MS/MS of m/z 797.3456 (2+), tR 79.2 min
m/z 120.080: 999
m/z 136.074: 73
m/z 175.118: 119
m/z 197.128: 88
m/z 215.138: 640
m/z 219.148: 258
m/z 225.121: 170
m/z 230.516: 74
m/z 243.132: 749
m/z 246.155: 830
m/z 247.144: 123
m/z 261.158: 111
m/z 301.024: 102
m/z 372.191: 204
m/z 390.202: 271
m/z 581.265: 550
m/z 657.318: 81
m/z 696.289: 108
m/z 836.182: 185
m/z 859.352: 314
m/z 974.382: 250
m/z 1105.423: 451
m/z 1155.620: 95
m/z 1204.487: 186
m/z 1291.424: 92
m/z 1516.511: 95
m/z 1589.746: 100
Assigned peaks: 175.118 y(1) +R, 246.155 y(2) +A, 581.265 y(5) +GYD, 696.289 y(6) +D, 859.352 y(7) +Y, 974.382 y(8) +D, 1105.423 y(9) +M, 1204.487 y(10) +V, 243.132 b(2) +EL, 390.202 b(3) +F, 225.121 b(2)-H2O, 372.191 b(3)-H2O, 215.138 a(2), 219.148 internal-FV-CO, 247.144 internal-FV, 261.158 internal-LF, 120.080 imm. F, 136.074 imm. Y
Putative IDs: {"ELFVMDYDGYDAR": "99%"}
Monoisotopic mass: 1592.6817 Da
Matched intensity: 88%
Taxon: Nitrospira moscoviensis
Observed mass: 1592.677 Da
Order taken from the database: E1-L2, G9-D11

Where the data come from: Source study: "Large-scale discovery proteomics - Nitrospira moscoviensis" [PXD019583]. Organism: Nitrospira moscoviensis. Sample details: run type: fraction series; strain: M-1; genome: NZ_CP011801.1; material: cells; medium: NOB mineral salts medium with nitrite; setting: membrane bioreactor, steady state; extract: soluble protein fraction, high pH reversed-phase fractionated; fraction: high pH fraction 3. Digestion protease: trypsin. Acquired on Q Exactive.